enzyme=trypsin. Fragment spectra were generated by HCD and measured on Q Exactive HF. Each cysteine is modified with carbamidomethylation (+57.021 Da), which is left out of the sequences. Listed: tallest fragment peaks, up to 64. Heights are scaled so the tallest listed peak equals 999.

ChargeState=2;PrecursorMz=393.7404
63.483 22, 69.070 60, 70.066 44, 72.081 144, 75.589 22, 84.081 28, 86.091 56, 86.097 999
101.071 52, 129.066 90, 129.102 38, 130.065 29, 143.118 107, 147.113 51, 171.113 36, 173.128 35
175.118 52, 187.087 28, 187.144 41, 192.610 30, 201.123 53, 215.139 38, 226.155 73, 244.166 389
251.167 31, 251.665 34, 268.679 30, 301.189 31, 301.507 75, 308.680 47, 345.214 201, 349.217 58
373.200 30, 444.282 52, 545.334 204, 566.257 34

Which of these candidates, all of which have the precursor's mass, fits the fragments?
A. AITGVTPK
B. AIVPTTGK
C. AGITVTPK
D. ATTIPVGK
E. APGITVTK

Answer: C
Ion types: b and y; matched: 4 for A, 1 for B, 6 for C, 1 for D and 1 for E.

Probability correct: 0.99
Matched peaks:
86.097,imm(L/I)
244.166,y2+
545.334,y5+
345.214,y3+
72.081,imm(V)
143.118,internal GI-CO
129.066,b2+
226.155,y2-H2O+
349.217,y7-H2O++
201.123,internal TV
101.071,a2+
444.282,y4+
147.113,y1+
70.066,imm(P)
187.144,internal IT-CO
215.139,internal IT
129.102,y1-H2O+
171.113,internal GI
173.128,internal TV-CO
84.081,imm(K-NH3)